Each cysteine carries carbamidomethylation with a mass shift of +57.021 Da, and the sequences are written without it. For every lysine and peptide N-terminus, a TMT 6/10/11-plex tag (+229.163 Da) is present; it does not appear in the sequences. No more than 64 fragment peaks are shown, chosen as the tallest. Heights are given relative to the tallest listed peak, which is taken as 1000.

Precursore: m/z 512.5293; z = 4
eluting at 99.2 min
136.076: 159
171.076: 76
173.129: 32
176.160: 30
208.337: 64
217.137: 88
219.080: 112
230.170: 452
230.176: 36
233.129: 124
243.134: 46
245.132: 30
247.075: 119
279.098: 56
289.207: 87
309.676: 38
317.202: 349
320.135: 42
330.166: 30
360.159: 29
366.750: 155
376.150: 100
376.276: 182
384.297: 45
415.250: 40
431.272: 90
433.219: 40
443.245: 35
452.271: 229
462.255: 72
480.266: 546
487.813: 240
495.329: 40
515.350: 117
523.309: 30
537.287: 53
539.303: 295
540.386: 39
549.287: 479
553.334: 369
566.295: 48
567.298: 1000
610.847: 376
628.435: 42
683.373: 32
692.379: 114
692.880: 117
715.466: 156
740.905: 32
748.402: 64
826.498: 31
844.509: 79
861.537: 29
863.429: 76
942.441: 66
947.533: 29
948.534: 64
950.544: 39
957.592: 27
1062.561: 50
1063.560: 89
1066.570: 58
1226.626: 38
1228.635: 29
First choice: SYSPYDMLESIRK - 99%
Elemental formula: C86[13C]8H149N19[15N]2O27S
Error: +0.9 ppm
Share of listed intensity explained: 82%
Measured neutral mass: 2046.088 Da
Residues whose order the peaks leave open: S10-R12
Annotation:
376.276: y1
366.750: y4^2
861.537: y5
431.272: y5^2
487.813: y6^2
553.334: y7^2
610.847: y8^2
692.379: y9^2
740.905: y10^2
317.202: b1
480.266: b2
567.298: b3
942.441: b6
515.350: y2-17
628.435: y3-17
715.466: y4-17
844.509: y5-17
957.592: y6-17
683.373: y9-18^2
462.255: b2-18
549.287: b3-18
289.207: a1
452.271: a2
539.303: a3
217.137: internal-ML-28
219.080: internal-DM-28
243.134: internal-LE
245.132: internal-ML
247.075: internal-DM
279.098: internal-YD
330.166: internal-LES
360.159: internal-DML
376.150: internal-PYD
136.076: immonium Y
230.170: whole tag
692.880: y9^2 13C

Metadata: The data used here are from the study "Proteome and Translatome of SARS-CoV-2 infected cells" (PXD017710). The sample derives from Homo sapiens. Digestion enzyme: trypsin. MS/MS on Q Exactive HF, fragmentation by HCD.